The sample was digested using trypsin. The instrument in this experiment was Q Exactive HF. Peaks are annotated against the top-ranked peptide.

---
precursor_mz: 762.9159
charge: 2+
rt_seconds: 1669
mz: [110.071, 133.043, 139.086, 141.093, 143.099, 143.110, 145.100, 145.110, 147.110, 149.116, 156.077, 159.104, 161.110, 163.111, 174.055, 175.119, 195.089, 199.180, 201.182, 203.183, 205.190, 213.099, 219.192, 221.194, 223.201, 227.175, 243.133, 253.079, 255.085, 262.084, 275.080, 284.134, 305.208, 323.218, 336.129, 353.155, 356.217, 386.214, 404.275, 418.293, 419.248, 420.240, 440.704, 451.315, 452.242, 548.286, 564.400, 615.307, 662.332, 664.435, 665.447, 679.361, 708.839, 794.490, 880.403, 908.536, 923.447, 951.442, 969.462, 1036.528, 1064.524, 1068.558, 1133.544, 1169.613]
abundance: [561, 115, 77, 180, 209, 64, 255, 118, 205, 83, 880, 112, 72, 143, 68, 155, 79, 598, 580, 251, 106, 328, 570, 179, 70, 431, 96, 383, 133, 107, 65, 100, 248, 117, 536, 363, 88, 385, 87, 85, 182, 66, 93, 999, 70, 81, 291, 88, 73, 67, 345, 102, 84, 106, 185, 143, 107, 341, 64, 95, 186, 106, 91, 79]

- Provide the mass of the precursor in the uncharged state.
  Using (m/z − 1.00728) × 2, the mass is 1523.817 Da.

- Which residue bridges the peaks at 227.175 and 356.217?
  The residue matching the gap of 129.042 is glutamate (E), residue mass 129.043.

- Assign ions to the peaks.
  {"451.315": "y1 +K(itraq8)", "564.400": "y2 +I", "665.447": "y3 +T", "794.490": "y4 +E", "908.536": "y5 +N", "1068.558": "y6 +C(cam)", "1169.613": "y7 +T", "227.175": "b2 +IL", "356.217": "b3 +E", "199.180": "a2", "133.043": "immonium C(cam)"}

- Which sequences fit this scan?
  ILETC(cam)NETIK(itraq8)
Certainty: 99%